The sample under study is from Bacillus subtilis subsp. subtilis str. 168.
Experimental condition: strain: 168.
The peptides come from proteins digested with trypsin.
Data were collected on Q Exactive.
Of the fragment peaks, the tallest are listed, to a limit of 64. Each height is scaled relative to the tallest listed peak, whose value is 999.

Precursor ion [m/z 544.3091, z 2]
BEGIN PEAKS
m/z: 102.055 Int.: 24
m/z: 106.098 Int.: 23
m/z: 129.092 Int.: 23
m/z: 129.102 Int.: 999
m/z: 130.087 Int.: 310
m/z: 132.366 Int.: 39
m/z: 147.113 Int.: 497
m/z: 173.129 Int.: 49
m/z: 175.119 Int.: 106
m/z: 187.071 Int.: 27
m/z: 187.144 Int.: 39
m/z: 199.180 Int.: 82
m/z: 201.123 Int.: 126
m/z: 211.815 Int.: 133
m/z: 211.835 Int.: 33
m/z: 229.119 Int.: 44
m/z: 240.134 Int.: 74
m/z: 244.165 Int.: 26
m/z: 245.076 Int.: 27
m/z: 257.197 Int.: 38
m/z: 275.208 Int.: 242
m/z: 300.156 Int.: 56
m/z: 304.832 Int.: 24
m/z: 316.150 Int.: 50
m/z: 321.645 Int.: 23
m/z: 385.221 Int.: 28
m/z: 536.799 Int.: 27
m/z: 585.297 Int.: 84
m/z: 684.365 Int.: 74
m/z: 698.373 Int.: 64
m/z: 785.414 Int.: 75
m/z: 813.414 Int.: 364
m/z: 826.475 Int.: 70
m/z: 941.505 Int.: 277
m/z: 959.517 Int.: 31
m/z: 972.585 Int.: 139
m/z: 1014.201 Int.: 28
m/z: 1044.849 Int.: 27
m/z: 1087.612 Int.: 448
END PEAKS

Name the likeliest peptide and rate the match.
DIRAEVEKK - 0.99

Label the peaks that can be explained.
E immonium 102.055 | y1-H2O 129.102 | y1-NH3 130.087 | y1 147.113 | a2 201.123 | b2 229.119 | y2-H2O 257.197 | y2 275.208 | internal-AEV 300.156 | b3 385.221 | b5 585.297 | b6 684.365 | a7 785.414 | b7 813.414 | b8 941.505 | y8 972.585 | parent 1087.612